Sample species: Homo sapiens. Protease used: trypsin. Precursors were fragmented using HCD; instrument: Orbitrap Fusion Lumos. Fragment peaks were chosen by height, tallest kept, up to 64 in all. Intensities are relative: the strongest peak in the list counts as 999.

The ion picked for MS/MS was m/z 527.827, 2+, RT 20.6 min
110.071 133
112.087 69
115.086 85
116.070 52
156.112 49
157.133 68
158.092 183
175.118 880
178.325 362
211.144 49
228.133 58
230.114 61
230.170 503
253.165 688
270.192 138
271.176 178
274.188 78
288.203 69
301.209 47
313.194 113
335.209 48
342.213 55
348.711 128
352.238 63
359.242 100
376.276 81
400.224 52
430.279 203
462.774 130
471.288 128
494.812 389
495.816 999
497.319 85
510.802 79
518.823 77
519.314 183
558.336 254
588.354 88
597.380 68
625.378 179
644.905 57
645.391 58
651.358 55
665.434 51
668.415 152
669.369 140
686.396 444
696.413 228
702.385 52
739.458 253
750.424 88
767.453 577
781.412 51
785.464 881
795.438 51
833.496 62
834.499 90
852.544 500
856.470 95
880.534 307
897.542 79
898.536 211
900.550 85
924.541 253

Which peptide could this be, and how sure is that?
#1 LRVQQAALR, 99%

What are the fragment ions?
175.118 y1, 288.203 y2, 359.242 y3, 430.279 y4, 558.336 y5, 686.396 y6, 785.464 y7, 471.288 y8(2+), 270.192 b2, 497.319 b4, 625.378 b5, 313.194 b5(2+), 696.413 b6, 348.711 b6(2+), 767.453 b7, 880.534 b8, 158.092 y1-17, 271.176 y2-17, 342.213 y3-17, 669.369 y6-17, 924.541 y8-17, 462.774 y8-17(2+), 253.165 b2-17, 352.238 b3-17, 750.424 b7-17, 597.380 a5, 739.458 a7, 852.544 a8, 518.823 p-18(2+), 519.314 p-17(2+), 228.133 int VQ, 112.087 Imm-R-17